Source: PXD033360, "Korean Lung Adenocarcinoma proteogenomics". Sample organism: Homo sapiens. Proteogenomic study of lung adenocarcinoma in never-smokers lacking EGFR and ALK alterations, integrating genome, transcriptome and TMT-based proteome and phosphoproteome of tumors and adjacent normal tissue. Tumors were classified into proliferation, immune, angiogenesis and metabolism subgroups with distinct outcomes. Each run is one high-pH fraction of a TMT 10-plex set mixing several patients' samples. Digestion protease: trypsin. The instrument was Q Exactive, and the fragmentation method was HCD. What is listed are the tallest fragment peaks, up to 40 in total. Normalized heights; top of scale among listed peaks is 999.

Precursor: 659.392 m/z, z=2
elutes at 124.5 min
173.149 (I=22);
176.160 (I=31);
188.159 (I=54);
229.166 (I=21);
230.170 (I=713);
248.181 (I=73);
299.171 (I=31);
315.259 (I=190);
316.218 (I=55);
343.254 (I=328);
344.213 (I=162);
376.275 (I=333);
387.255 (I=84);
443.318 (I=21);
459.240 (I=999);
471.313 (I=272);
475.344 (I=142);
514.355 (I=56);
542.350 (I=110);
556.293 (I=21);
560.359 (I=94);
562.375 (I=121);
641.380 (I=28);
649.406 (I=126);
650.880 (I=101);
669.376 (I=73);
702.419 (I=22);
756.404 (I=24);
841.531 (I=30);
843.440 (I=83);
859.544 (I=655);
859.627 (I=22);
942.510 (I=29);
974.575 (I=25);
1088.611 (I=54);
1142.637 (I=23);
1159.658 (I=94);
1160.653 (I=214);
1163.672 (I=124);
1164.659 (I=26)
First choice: (tmt)-NDPLSSVK(tmt) (confidence 99%)
Mods: a TMT 6/10/11-plex tag on the N-terminus and a TMT 6/10/11-plex tag on K8 | Chemical formula: C52[13C]8H102N12[15N]2O18 | Calculated monoisotopic mass: 1316.7706 Da | Matched intensity: 65% | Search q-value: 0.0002 | Measured neutral mass: 1316.769 Da | Residues whose order the peaks leave open: none
Fragment assignments:
376.275 y1
475.344 y2
562.375 y3
649.406 y4
859.544 y6
974.575 y7
344.213 b1
459.240 b2
556.293 b3
669.376 b4
756.404 b5
843.440 b6
942.510 b7
841.531 y6-H2O
316.218 a1
641.380 a4
650.880 p-NH3++
230.170 whole tag